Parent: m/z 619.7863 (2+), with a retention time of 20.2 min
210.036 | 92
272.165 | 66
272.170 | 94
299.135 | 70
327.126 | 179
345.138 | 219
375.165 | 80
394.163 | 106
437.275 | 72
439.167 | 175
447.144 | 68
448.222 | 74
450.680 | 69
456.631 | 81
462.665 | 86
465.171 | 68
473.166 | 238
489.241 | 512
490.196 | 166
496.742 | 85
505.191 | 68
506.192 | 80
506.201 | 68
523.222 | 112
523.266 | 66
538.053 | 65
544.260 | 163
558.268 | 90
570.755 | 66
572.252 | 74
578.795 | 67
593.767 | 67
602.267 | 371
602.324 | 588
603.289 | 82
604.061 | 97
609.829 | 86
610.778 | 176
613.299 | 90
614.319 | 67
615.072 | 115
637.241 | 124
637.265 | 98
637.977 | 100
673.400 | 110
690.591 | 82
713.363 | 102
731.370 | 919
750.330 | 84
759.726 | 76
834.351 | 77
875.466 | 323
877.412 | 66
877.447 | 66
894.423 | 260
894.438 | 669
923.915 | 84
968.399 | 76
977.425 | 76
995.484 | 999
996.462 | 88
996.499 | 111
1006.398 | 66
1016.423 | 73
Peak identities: y4 489.241, y5 +I 602.324, y6 +E 731.370, y7 +Y 894.438, y8 +T 995.484, b3 +DQT 345.138, b5 +YE 637.241, b6 +I 750.330, y6-H2O 713.363, y7-NH3 877.412, b3-H2O 327.126, b4-H2O 490.196, p-H2O++ 610.778, int(TYE) 394.163
Best candidate: DQTYEINNNK (99%)
Modified residues: none
Formula: C51H79N15O21
Precursor error: +0.4 ppm
Share of listed intensity explained: 49%
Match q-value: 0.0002
From protein: Branched-chain-amino-acid aminotransferase (NEF87_001448, A0ABY6HNS4)
Taxon: Candidatus Lokiarchaeum

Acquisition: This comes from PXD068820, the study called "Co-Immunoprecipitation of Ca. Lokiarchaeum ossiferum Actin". Organism(s): Candidatus Lokiarchaeum ossiferum. Conditions of this sample: material: formaldehyde-crosslinked cell lysate; treatment: IgG beads (control); extract: immunoprecipitation, on-bead digest. Digestion: trypsin. For these measurements the instrument was timsTOF HT.